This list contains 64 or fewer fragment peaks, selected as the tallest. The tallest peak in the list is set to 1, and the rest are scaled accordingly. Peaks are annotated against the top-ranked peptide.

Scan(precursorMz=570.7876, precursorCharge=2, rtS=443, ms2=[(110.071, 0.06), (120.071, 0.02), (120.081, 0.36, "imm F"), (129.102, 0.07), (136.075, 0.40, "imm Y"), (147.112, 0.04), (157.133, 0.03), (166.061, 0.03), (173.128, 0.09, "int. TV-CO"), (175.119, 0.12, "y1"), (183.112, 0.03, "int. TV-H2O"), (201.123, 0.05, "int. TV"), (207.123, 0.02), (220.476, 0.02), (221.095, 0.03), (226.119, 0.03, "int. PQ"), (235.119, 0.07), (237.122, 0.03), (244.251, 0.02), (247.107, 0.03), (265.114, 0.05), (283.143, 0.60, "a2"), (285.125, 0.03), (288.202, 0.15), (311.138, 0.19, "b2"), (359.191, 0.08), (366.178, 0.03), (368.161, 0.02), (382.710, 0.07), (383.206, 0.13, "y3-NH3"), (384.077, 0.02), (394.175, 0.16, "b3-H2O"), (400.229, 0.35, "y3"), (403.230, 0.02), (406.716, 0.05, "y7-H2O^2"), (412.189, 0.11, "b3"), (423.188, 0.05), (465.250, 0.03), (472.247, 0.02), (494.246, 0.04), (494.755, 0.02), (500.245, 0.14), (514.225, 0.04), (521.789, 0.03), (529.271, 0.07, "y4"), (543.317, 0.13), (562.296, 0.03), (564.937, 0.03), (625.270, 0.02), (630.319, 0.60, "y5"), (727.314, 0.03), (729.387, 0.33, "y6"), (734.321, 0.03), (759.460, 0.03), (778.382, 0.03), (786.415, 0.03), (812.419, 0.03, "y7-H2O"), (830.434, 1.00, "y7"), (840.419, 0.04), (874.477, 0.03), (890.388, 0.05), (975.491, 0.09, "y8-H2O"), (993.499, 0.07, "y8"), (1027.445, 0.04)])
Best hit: FYTVTEPQR
Reliability: 99%
Molecular formula: C52H77N13O16
Precursor mass error: -0.4 ppm
Explained intensity: 72%
Bonds covered: 7 of 8
Residues the ladder does not order: P7-Q8

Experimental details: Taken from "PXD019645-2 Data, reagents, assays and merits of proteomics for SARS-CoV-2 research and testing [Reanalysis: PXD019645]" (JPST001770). Digestion was done with trypsin. The peptides were measured on Orbitrap Fusion Lumos.